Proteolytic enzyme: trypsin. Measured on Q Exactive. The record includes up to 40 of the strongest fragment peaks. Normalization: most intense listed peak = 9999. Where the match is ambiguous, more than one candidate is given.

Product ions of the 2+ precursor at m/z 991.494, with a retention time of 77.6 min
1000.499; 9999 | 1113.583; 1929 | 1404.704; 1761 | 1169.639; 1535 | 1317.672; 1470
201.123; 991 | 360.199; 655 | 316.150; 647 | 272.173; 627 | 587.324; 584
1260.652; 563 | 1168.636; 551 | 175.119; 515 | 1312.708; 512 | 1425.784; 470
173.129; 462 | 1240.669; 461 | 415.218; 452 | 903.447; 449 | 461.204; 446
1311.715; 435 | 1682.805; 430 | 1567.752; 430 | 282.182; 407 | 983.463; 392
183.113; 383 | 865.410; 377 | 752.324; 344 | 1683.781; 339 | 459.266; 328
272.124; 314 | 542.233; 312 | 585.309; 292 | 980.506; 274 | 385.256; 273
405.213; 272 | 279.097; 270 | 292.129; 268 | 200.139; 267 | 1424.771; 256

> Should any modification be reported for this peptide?
Yes. Present: carbamidomethylation on C12.

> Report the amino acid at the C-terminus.
Arginine (R).

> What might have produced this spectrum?
VTVDYSGFLPGC(cam)VQVNAR 0.99

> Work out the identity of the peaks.
* 173.129 = a2
* 175.119 = y1
* 183.113 = b2-H2O
* 201.123 = b2
* 279.097 = int DY
* 282.182 = b3-H2O
* 292.129 = int SGF
* 316.150 = int TVD
* 360.199 = y3
* 405.213 = int SGFL
* 415.218 = b4
* 459.266 = y4
* 587.324 = y5
* 903.447 = y8
* 1000.499 = y9
* 1113.583 = y10
* 1260.652 = y11
* 1317.672 = y12
* 1404.704 = y13
* 1682.805 = y15

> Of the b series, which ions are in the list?
b2 and b4.

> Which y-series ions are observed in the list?
y1, y3, y4, y5, y8, y9, y10, y11, y12, y13 and y15.

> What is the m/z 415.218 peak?
m/z 415.218 = b4; the first 4 residues (VTVD), charge 1+.

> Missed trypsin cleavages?
No missed sites.